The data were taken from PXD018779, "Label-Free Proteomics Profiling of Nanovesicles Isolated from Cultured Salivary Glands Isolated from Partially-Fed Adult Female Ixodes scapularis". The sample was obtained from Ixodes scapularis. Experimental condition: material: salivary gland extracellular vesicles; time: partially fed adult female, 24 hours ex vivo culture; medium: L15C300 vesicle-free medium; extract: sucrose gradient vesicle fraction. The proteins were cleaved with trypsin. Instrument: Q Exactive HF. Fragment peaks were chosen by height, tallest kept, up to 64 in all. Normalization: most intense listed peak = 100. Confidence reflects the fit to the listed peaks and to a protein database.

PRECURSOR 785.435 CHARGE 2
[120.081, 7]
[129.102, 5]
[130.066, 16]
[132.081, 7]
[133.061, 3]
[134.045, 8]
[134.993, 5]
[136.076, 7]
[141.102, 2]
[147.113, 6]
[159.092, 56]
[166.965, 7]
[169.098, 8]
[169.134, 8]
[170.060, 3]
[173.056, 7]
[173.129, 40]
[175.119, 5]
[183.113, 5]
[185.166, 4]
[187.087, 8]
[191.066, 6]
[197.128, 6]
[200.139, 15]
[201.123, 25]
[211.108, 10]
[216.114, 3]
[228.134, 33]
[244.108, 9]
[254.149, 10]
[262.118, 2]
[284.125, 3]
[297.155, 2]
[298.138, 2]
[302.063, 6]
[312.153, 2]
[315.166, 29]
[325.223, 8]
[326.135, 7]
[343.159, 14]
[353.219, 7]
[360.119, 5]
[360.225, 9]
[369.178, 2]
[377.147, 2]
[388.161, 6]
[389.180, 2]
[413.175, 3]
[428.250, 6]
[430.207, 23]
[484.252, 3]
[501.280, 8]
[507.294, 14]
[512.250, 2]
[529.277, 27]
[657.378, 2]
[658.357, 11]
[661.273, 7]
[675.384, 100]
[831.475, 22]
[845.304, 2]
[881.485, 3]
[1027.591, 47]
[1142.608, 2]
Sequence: SLNLDPVGVPAFNVK 0.99
PTMs: none
Elemental formula: C72H116N18O21
Monoisotopic mass: 1568.8562 Da
Intensity explained: 68%
Cleavages seen: 9 of 14
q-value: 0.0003
Precursor neutral mass: 1568.855 Da
Stretches of unproven order: S1-L2, P6-V7, G8-V9, P10-A11, N13-V14
Fragment annotation:
m/z 120.081: Imm-F
m/z 129.102: y1-H2O
m/z 141.102: internal PA-CO
m/z 147.113: y1
m/z 169.098: internal PA
m/z 169.134: internal PV-CO
m/z 173.129: a2
m/z 183.113: b2-H2O
m/z 197.128: internal PV
m/z 200.139: internal LN-CO
m/z 201.123: b2
m/z 228.134: internal LN
m/z 254.149: internal PVG
m/z 262.118: internal FN
m/z 297.155: b3-H2O
m/z 298.138: b3-NH3
m/z 312.153: internal DPV
m/z 315.166: b3
m/z 343.159: internal NLD
m/z 353.219: internal PVGV
m/z 360.225: y3
m/z 369.178: internal DPVG
m/z 428.250: b4
m/z 430.207: internal PAFN
m/z 507.294: y4
m/z 529.277: internal PAFNV
m/z 658.357: y6-NH3
m/z 675.384: y6
m/z 831.475: y8
m/z 1027.591: y10
m/z 1142.608: y11